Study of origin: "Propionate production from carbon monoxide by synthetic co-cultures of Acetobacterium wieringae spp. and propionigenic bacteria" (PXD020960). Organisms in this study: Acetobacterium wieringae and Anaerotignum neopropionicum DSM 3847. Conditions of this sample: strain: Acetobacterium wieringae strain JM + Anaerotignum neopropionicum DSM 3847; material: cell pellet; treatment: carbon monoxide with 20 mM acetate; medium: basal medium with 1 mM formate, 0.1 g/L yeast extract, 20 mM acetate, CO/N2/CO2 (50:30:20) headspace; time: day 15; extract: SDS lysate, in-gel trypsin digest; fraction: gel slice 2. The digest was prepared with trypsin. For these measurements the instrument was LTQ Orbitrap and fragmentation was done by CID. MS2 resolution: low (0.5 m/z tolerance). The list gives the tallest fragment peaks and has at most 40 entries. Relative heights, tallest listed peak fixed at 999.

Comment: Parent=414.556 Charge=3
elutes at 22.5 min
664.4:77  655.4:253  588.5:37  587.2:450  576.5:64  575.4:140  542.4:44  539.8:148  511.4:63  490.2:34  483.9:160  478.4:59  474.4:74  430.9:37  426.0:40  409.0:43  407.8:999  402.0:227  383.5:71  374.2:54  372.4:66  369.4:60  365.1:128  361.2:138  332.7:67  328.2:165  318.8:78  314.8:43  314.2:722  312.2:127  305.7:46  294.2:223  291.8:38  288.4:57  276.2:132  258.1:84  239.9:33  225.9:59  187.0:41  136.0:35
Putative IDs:
  YGIHAIPVDEK (almost certain)
PTMs: none; Elemental formula: C57H88N14O17; Calculated mass: 1240.6452 Da; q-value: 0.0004; Protein: Uncharacterized protein (FXB42_13325, A0A5D0WKW6); Protein's organism: Acetobacterium wieringae
Fragment assignments:
258.1: y2-H2O
276.2: y2
294.2: y5^2+
328.2: b6^2+
374.2: y3-NH3
483.9: b9^2+
490.2: y4
511.4: y9^2+
539.8: y10^2+ or b10-H2O^2+
542.4: b5
587.2: y5
655.4: b6